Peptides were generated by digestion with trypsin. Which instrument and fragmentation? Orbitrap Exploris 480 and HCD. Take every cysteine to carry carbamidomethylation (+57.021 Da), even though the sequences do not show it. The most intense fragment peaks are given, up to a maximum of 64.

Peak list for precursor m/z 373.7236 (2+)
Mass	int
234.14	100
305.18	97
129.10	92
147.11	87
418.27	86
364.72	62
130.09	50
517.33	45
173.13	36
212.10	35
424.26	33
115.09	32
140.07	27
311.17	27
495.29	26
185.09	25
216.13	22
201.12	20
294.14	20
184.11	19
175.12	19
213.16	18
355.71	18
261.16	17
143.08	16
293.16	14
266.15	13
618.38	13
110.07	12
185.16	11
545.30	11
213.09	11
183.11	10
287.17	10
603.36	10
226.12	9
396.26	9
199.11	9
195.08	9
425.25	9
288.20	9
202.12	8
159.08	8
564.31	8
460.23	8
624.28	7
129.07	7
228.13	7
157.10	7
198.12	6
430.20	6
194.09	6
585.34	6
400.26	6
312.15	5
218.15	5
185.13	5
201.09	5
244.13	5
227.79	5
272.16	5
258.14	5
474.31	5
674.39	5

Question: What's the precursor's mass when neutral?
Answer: 745.433 Da, calculated as (m/z − 1.00728) × 2.

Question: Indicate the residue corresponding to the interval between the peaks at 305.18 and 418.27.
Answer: The difference is 113.09, which corresponds to leucine or isoleucine (L/I), residue mass 113.08.

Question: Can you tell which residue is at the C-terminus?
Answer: Lysine (K).

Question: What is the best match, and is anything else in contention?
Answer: {"QTVLASK": "99%"}

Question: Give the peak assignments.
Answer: 147.11 is y1+, 234.14 is y2+, 305.18 is y3+, 418.27 is y4+, 517.33 is y5+, 618.38 is y6+, 129.10 is y1-H2O+, 130.09 is y1-NH3+, 216.13 is y2-H2O+, 287.17 is y3-H2O+, 400.26 is y4-H2O+, 201.12 is y4-NH3++, 212.10 is b2-H2O+, 213.09 is b2-NH3+, 311.17 is b3-H2O+, 312.15 is b3-NH3+, 424.26 is b4-H2O+, 495.29 is b5-H2O+, 202.12 is a2+, 364.72 is prec-H2O++, 159.08 is AS internal, 185.13 is LA internal, 185.16 is VL-CO internal, 213.16 is VL internal, 272.16 is LAS internal

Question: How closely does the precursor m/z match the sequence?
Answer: Calculation gives m/z 373.7240, hence an error of -1.0 ppm.